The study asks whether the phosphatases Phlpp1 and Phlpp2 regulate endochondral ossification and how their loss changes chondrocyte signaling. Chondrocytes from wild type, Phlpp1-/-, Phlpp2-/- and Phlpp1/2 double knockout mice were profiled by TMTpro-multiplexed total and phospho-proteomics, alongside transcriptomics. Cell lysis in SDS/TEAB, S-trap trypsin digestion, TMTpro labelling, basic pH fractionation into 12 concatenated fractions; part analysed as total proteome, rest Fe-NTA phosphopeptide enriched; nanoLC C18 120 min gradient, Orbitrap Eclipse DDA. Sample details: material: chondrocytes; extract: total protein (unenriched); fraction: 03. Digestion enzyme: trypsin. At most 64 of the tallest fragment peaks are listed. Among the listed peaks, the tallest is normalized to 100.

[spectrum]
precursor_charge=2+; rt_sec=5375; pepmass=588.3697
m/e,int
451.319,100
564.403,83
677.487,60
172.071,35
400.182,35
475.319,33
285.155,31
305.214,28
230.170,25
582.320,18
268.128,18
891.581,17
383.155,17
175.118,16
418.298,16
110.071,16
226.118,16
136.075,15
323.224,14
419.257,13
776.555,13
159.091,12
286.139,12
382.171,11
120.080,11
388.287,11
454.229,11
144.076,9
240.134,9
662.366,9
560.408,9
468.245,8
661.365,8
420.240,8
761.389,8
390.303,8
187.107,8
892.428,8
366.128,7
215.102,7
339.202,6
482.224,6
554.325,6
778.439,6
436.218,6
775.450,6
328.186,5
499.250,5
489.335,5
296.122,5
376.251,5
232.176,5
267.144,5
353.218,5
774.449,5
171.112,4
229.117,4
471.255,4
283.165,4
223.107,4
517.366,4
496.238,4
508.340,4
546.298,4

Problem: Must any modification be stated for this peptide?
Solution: Yes, the peptide carries a TMTpro tag on K8.

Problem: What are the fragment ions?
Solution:
- y1, 451.32
- y2, 564.40
- y3, 677.49
- y4, 776.56
- y5, 891.58
- b2, 172.07
- b3, 285.16
- b4, 400.18
- b5, 499.25
- b3-H2O, 267.14
- b3-NH3, 268.13
- b4-H2O, 382.17
- b4-NH3, 383.16
- b5-NH3, 482.22
- a2, 144.08
- a5, 471.26
- GL internal, 171.11
- DV-CO internal, 187.11
- DV internal, 215.10
- LD internal, 229.12
- GLD internal, 286.14
- LDV internal, 328.19
- intact tag, 305.21

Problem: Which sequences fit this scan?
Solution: {"NGLDVLLK[TMTpro]": 0.99}

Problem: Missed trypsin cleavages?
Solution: Missed cleavages: none.

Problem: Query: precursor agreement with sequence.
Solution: Theory gives m/z 588.3696; the error is then +0.2 ppm.

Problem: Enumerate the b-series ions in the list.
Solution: b2, b3, b4 and b5.